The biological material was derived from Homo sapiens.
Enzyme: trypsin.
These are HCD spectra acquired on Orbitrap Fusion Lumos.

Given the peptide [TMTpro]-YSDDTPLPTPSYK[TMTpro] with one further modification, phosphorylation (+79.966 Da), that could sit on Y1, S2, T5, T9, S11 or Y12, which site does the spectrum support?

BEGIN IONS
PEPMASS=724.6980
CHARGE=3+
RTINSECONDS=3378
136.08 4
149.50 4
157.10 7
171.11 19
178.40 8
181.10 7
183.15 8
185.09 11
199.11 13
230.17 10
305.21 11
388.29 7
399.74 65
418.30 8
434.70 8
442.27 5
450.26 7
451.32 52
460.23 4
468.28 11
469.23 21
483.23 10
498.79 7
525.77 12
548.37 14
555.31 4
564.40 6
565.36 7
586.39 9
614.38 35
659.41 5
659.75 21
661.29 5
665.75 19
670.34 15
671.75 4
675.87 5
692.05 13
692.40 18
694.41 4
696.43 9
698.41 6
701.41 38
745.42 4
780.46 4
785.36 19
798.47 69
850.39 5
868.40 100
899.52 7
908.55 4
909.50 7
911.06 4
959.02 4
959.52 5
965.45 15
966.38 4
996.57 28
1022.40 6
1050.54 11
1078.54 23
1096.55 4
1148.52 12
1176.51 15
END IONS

Placement on T5 fits b2+ at 555.31, b3+ at 670.34 and b4+ at 785.36; placement on S2 does not. Agreement with b1+ at 468.28, b3+ at 670.34 and b4+ at 785.36 is found for T5 but not for Y1. y5+ at 899.52, y6+ at 996.57 and b7+ at 1176.51 will fit T5 but will not fit T9. The modification is on T5: [TMTpro]-YSDDT[Phospho]PLPTPSYK[TMTpro].

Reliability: confident
Annotation: immonium Y at 136.08, int(PS-CO) at 157.10, int(PT-CO) at 171.11, int(PT-H2O) at 181.10, int(PS) at 185.09, int(PT) at 199.11, whole tag at 305.21, y4++ at 399.74, y5++ at 450.26, y1+ at 451.32, b1+ at 468.28, y6++ at 498.79, b2+ at 555.31, y2+ at 614.38, b3+ at 670.34, y3+ at 701.41, y4-H2O+ at 780.46, b4+ at 785.36, y4+ at 798.47, b5-H3PO4+ at 868.40, y5+ at 899.52, b6-H3PO4+ at 965.45, b5+ at 966.38, y6+ at 996.57, b7-H3PO4+ at 1078.54, a7+ at 1148.52, b7+ at 1176.51